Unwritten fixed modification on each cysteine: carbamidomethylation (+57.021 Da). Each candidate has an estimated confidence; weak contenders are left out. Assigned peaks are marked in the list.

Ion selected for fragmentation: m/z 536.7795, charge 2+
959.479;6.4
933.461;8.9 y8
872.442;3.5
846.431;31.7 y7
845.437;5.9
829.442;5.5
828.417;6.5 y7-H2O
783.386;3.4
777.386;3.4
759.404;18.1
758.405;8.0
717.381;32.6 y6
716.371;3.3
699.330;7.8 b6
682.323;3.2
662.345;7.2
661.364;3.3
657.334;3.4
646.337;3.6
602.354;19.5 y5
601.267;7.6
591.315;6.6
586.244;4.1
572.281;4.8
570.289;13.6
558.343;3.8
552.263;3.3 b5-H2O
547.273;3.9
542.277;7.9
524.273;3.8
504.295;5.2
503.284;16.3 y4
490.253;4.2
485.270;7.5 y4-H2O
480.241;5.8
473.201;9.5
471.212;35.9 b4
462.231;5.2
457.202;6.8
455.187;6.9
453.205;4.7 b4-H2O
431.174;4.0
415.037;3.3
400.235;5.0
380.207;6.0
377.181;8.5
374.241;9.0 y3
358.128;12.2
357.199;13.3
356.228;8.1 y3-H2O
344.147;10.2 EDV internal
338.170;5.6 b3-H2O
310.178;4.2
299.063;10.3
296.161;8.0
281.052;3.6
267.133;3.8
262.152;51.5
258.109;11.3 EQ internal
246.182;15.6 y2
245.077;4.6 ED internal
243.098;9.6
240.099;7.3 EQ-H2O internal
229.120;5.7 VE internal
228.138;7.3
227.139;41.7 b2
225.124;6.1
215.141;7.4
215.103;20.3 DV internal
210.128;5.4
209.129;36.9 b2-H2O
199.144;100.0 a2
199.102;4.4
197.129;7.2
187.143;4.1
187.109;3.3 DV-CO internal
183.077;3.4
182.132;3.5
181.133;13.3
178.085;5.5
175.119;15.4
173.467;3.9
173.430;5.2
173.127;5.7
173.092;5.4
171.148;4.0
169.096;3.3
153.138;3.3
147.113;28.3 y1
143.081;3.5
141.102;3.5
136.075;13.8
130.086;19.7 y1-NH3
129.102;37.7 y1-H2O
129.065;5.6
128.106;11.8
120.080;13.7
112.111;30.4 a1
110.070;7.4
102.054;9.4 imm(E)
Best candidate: (+26.02)-LSEDVEQVK
Probability correct: 90%
Modifications: an acetaldehyde adduct on the N-terminus | Calculated monoisotopic mass: 1071.5448 Da | Precursor mass error: -0.3 ppm | Explained intensity: 54% | Cleavages seen: 8 of 8

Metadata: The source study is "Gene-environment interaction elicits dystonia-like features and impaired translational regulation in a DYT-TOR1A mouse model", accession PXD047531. The sample comes from Mus musculus. Sample conditions: material: cerebral cortex; treatment: naive (no nerve injury); fraction: 5. Proteins were digested with trypsin. The instrument in this experiment was Orbitrap Fusion; ions were fragmented by HCD.